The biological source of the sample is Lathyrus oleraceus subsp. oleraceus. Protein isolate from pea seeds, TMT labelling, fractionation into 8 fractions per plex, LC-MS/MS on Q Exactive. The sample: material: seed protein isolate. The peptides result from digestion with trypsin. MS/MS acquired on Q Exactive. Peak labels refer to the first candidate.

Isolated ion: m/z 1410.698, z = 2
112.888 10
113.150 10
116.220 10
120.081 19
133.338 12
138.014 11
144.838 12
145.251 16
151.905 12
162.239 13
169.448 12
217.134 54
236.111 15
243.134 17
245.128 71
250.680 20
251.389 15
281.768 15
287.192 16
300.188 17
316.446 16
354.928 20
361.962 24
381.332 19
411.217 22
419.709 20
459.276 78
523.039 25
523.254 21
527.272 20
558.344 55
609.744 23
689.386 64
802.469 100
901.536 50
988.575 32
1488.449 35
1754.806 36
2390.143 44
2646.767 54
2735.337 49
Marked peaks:
ion	m/z
b1 +(tmt)-G	287.192
b3 +TA	459.276
b4 +V	558.344
b5 +M	689.386
b6 +L	802.469
b7 +V	901.536
b8 +S	988.575
immonium F	120.081
Suggested sequence: (tmt)-GTAVMLVSPTDGTDEIANPFIEADGA
Estimated probability: 0.90
Elemental formula: C119[13C]4H195N28[15N]O44S; Theoretical neutral mass: 2819.3738 Da; Bonds covered: 7 of 25; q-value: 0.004; Source protein: Sm-like protein lsm7 (KIW84_044960, A0A9D5AR30); Protein's organism: Pisum sativum